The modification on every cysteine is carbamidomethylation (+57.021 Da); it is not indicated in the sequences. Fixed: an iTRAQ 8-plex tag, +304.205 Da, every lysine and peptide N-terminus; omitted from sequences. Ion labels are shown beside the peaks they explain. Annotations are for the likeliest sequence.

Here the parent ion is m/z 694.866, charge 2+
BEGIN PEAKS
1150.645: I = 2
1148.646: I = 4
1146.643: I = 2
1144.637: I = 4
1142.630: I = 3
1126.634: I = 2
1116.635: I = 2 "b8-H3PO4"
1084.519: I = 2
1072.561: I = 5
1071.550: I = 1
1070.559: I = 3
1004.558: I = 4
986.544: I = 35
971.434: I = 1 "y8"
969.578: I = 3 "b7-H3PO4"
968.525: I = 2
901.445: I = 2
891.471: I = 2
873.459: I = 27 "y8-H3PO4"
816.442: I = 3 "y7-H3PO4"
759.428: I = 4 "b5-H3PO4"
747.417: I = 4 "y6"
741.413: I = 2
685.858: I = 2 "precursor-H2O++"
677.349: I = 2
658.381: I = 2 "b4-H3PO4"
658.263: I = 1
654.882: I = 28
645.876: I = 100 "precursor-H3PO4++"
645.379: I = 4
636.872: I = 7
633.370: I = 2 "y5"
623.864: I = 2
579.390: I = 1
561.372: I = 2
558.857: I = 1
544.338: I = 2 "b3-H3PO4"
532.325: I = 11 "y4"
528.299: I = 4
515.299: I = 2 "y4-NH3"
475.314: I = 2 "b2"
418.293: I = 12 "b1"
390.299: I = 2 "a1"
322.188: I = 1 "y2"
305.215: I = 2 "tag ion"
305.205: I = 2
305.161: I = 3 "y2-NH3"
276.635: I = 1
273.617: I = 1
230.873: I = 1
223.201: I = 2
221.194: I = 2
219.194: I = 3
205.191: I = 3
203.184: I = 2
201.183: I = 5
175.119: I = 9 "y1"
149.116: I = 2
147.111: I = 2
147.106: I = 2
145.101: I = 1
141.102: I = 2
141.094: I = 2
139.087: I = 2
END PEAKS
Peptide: IGS(+79.97)NTPLFR (0.99)
Mods: phosphorylation on S3
Chemical formula: C52[13C]7H98N16[15N]O19P
Monoisotopic mass: 1387.7168 Da
Share of listed intensity explained: 54%
Precursor neutral mass: 1387.717 Da
Residues the ladder does not order: P6-L7

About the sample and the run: Sample source (organism): Phaeodactylum tricornutum. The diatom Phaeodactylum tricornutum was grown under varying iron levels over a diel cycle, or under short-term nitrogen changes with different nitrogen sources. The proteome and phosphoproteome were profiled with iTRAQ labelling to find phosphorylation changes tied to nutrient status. Recorded for this sample: material: cells; fraction: fraction 2. The data come from LTQ Orbitrap Velos.